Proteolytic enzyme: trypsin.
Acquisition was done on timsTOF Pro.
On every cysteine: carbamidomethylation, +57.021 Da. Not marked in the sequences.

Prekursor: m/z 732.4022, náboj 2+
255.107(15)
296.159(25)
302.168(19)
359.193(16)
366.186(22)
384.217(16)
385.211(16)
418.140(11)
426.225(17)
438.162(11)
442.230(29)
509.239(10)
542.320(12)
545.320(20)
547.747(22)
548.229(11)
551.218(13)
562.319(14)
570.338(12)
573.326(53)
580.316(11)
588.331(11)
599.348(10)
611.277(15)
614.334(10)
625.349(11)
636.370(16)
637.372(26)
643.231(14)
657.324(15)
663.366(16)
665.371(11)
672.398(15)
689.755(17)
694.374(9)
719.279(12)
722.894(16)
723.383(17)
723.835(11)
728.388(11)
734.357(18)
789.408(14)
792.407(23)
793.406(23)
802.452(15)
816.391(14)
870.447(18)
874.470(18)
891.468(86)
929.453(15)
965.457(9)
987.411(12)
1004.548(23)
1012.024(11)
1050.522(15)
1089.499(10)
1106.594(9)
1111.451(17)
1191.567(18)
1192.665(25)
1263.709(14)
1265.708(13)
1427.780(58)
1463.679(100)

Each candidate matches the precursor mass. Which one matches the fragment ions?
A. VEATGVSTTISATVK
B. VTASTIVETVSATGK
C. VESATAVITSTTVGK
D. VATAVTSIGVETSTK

B, which is VTASTIVETVSATGK. Matches among the b and y ions: 0 for A, 9 for B, 0 for C and 1 for D.

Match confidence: secure
Peak identities: 359.19 -> b4, 442.23 -> b5-H2O, 562.32 -> y6, 573.33 -> b6, 663.37 -> y7, 672.40 -> b7, 723.38 -> prec-H2O 2+, 792.41 -> y8, 793.41 -> y8 isotope, 891.47 -> y9, 1004.55 -> y10, 1192.67 -> y12